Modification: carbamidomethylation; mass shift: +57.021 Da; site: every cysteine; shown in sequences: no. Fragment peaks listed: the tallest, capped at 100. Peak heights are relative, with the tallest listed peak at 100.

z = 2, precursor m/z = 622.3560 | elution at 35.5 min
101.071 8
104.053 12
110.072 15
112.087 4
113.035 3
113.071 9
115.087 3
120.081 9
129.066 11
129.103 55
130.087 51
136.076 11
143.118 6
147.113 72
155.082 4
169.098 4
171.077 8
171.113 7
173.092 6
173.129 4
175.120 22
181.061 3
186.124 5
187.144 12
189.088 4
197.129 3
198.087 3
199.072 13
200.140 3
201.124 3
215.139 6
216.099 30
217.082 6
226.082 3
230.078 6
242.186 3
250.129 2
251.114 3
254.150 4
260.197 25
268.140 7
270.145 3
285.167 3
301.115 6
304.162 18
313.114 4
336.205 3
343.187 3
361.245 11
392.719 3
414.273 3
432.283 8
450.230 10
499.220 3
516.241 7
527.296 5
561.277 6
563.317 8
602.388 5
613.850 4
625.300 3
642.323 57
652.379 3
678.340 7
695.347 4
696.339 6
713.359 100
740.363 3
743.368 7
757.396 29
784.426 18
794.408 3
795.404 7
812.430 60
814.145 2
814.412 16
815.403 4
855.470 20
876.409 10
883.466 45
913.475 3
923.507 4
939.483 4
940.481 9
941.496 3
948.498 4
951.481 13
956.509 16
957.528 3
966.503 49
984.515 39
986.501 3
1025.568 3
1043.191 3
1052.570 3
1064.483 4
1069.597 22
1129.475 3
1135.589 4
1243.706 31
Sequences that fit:
  QRIEDAVATLK (prob. 99%)
Share of listed intensity explained: 60%
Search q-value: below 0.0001
Source protein: Chaperone protein DnaK (dnaK, A0AA87TFF2)
Precursor neutral mass: 1242.697 Da
Identified fragments:
713.359,b6
147.113,y1
812.430,b7
642.323,b5
129.103,y1-H2O
130.087,y1-NH3
966.503,b9-H2O
883.466,b8
984.515,b9
1243.706,prec
260.197,y2
855.470,a8
187.144,internal TL-CO
361.245,y3
432.283,y4
101.071,a1
268.140,b2-NH3
795.404,b7-NH3
171.113,internal AV
215.139,internal TL
696.339,b6-NH3
143.118,internal AV-CO
173.092,internal AT
602.388,y6
527.296,b4
695.347,b6-H2O
155.082,internal AT-H2O
112.087,Imm-R-NH3
285.167,b2
197.129,internal TL-H2O
414.273,y4-H2O
625.300,b5-NH3
242.186,y2-H2O

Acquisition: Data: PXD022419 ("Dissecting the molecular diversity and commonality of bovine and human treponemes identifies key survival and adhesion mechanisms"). Sample details: material: cell pellet. Proteins were digested with trypsin. Acquisition was done on Q Exactive.